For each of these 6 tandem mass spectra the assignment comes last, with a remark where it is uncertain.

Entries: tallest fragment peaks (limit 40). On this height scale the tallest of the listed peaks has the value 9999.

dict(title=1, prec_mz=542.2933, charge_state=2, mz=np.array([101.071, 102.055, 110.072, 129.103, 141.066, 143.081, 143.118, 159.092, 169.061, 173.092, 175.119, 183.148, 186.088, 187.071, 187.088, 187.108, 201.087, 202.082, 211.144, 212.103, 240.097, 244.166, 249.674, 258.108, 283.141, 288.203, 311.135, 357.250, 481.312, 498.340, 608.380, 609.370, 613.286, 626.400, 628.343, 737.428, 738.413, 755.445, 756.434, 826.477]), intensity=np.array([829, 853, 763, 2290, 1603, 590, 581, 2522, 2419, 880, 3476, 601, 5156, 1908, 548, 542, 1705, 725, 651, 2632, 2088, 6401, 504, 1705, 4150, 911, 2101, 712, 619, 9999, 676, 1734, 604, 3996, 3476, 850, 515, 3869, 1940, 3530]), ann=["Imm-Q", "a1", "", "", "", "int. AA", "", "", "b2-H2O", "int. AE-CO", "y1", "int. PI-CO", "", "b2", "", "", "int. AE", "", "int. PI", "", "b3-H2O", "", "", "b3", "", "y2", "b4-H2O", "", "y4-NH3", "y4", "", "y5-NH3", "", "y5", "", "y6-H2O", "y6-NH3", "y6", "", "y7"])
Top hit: EGAAEQPILR - 99%
Modified residues: none
Bonds covered: 7 of 9
Protein: Cyanovirin-N homolog (NCU05495, Q7S6U4)
Position in protein: 70-79

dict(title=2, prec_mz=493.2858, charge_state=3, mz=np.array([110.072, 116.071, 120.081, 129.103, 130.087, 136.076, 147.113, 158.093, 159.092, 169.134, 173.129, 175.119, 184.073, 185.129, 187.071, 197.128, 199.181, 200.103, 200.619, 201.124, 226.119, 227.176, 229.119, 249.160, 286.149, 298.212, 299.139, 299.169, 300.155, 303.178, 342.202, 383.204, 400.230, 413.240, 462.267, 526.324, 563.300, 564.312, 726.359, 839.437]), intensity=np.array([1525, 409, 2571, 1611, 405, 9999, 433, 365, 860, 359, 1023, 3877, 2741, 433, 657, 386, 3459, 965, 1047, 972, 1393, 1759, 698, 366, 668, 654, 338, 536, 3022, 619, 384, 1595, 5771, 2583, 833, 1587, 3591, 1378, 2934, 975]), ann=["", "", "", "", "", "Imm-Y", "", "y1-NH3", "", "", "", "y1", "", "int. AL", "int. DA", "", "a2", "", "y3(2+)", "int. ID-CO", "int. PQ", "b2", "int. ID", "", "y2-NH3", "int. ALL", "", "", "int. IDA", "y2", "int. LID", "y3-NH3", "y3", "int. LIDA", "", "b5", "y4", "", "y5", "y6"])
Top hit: LLIDALLYYPQR - 99%
Modified residues: none
Bonds covered: 8 of 11
Protein: Karyopherin (NCU06355, Q7S9V1)
Position in protein: 776-787

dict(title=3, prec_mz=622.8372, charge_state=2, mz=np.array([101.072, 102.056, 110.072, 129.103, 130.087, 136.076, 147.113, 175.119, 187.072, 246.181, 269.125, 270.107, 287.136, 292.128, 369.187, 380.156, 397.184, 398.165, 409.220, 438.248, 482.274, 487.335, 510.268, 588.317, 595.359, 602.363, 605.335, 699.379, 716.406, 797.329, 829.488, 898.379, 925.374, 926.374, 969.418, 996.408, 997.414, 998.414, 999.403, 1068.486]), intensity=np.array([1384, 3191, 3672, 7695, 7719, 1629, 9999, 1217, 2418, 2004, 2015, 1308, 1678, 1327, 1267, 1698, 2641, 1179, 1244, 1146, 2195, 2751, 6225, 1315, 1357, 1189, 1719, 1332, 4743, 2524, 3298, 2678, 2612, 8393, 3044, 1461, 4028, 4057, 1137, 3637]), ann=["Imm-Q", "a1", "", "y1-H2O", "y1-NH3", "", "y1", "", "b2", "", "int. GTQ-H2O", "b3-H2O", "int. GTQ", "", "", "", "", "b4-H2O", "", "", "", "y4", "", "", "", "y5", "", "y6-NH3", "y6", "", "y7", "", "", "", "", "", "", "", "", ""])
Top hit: EGTQINDALRK - 90%
Modified residues: none
Bonds covered: 6 of 10
Protein: Acetyl-coenzyme A synthetase (acu-5, P16929)
Position in protein: 584-594

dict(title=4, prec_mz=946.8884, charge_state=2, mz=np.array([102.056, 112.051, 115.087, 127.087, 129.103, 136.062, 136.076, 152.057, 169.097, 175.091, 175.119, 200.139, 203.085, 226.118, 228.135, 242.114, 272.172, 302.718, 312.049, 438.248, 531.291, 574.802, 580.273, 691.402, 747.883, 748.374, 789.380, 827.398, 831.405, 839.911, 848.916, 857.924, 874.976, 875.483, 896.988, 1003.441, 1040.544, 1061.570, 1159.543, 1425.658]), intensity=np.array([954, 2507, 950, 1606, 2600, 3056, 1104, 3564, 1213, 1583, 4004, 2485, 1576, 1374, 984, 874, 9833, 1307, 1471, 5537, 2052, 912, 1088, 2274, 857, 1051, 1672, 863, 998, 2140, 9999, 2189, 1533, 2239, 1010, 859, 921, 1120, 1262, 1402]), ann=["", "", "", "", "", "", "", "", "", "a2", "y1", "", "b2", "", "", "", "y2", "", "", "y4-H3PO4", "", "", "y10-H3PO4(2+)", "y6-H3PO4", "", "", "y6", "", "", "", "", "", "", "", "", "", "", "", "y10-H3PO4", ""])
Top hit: AMSSTASPFGS[Phospho]PRPS[Phospho]PR - 90%
Modified residues: phosphorylation on S11 and phosphorylation on S15
Bonds covered: 4 of 16
Protein: CCCH zinc finger and SMR domain-containing protein (NCU07418, Q7S1F5)
Position in protein: 111-127

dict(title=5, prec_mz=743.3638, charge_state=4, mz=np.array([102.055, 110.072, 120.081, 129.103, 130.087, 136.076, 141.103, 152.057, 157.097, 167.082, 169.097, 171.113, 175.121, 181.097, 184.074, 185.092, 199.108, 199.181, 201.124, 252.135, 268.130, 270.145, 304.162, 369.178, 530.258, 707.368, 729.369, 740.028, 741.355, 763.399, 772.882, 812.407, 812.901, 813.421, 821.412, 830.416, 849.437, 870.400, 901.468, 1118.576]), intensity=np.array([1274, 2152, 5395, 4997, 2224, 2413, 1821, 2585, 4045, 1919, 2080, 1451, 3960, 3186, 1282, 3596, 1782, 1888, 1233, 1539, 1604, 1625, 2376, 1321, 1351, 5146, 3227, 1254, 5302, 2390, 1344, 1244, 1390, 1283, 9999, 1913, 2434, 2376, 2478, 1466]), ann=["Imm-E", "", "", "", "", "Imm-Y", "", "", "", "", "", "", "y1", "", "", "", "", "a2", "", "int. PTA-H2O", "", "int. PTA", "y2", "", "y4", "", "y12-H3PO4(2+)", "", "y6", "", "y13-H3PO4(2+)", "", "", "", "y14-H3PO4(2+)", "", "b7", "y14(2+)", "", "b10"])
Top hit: LLKDSYEPTAIPSPPRPWT[Phospho]PNPEER - 85%; or LLKDSYEPTAIPS[Phospho]PPRPWTPNPEER - 5%
The peaks do not settle the modification site.
Modified residues: phosphorylation on T19
Bonds covered: 7 of 24
Protein: Uncharacterized protein (NCU01737, F5HG24)
Position in protein: 506-530

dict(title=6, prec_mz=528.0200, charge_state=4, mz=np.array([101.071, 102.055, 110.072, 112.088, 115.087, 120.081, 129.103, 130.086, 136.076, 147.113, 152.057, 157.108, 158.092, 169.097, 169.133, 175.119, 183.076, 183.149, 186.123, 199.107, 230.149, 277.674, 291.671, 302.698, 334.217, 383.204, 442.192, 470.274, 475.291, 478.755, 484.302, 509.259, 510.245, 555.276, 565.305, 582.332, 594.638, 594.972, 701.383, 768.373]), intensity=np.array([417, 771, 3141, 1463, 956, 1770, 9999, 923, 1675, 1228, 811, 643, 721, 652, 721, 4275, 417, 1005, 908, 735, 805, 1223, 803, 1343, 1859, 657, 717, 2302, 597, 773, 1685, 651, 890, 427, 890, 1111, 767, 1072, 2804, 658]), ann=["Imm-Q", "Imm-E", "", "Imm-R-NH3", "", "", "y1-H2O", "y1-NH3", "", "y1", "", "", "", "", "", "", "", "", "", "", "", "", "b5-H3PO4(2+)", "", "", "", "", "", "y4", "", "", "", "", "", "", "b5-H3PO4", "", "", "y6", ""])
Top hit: KRES[Phospho]VIEADATKPESQIK - 55%

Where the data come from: Species of origin: Neurospora crassa. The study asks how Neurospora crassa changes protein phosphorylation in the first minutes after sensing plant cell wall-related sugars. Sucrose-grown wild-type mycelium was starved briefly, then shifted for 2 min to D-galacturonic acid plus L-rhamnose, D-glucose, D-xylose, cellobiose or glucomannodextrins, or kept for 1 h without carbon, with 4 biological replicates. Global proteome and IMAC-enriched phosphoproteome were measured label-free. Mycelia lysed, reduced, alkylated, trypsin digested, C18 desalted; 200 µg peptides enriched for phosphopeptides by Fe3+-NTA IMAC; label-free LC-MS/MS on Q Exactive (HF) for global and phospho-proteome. Proteins were cut into peptides with trypsin.